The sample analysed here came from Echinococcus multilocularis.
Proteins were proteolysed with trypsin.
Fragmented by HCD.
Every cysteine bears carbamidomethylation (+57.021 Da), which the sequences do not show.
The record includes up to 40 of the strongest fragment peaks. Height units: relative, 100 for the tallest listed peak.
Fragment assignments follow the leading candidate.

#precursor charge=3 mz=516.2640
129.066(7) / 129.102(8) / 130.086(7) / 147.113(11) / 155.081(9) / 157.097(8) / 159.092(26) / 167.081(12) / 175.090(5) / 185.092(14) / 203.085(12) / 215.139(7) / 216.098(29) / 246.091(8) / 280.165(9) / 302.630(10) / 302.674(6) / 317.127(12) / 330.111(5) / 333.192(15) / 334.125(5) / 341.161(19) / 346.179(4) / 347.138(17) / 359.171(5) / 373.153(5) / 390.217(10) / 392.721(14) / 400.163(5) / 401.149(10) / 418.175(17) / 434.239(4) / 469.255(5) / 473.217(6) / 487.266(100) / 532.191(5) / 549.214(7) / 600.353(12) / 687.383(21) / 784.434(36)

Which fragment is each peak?
  147.113 y1
  333.192 y2
  390.217 y3
  487.266 y4
  600.353 y5
  687.383 y6
  784.434 y7
  392.721 y7++
  216.098 b2
  347.138 b3
  418.175 b4
  549.214 b5
  129.102 y1-H2O
  130.086 y1-NH3
  469.255 y4-H2O
  434.239 y8-H2O++
  330.111 b3-NH3
  400.163 b4-H2O
  401.149 b4-NH3
  532.191 b5-NH3
  155.081 int(PG)
  157.097 int(PS-CO)
  167.081 int(PS-H2O)
  175.090 int(MA-CO)
  185.092 int(PS)
  203.085 int(MA)
  215.139 int(LT)
  246.091 int(NM)
  317.127 int(NMA)
  334.125 int(MAM)
  341.161 int(PGW)
  346.179 int(MLT)
  159.092 Imm-W

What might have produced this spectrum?
TNMAMLTPSLPGWK
Conf.: confident
Could also be: none close

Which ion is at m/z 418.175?
That peak, m/z 418.175, is b4: the first 4 residues (TNMA), charge 1+.

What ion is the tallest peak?
Ion y4 is the peak at m/z 487.266: the last 4 residues (PGWK), charge 1+.

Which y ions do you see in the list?
y1, y2, y3, y4, y5, y6 and y7.